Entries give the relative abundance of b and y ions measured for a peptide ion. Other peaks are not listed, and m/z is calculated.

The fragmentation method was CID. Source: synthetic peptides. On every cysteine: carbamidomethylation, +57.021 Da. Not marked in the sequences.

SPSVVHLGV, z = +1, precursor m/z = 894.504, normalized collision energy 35
425.251;200 y4
470.261;30 b5
524.319;80 y5
607.320;200 b6
623.388;50 y6
710.420;110 y7
720.404;999 b7
777.425;230 b8

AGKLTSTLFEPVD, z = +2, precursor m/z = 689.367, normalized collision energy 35
233.113;50 y2
257.161;10 b3
279.666;20 b6 2+
330.166;500 y3
370.245;30 b4
459.209;130 y4
460.266;20 b9 2+
471.293;130 b5
558.325;60 b6
573.314;80 b11 2+
606.277;120 y5
622.848;270 b12 2+
653.848;10 y12 2+
659.372;120 b7
719.361;100 y6
772.456;230 b8
820.409;60 y7
907.441;130 y8
919.525;380 b9
1008.488;40 y9
1048.567;999 b10
1121.573;30 y10

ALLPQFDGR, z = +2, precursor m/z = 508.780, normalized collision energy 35
185.128;140 b2
232.140;30 y2
298.213;250 b3
360.177;649 y6 2+
416.719;480 y7 2+
473.261;10 y8 2+
494.236;50 y4
622.294;20 y5
719.347;999 y6
785.419;20 b7
832.431;110 y7

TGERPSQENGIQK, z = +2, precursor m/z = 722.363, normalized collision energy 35
275.171;50 y2
288.119;10 b3
388.255;20 y3
444.220;150 b4
445.277;519 y4
500.228;10 b9 2+
528.739;40 b10 2+
559.320;30 y5
578.807;70 y10 2+
585.281;40 b11 2+
628.305;40 b6
671.839;30 y12 2+
756.363;80 b7
885.406;390 b8
903.453;100 y8
999.449;20 b9
1000.506;999 y9
1056.470;30 b10
1169.555;80 b11
1297.613;40 b12

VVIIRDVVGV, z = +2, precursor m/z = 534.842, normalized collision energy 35
175.108;270 y2
199.144;200 b2
274.176;170 y3
312.228;100 b3
379.232;20 y7 2+
425.312;70 b4
435.774;460 y8 2+
447.792;360 b8 2+
476.303;310 b9 2+
485.308;120 y9 2+
488.271;240 y5
581.413;90 b5
644.373;140 y6
696.440;30 b6
757.457;230 y7
795.509;390 b7
870.541;979 y8
894.577;999 b8
951.599;160 b9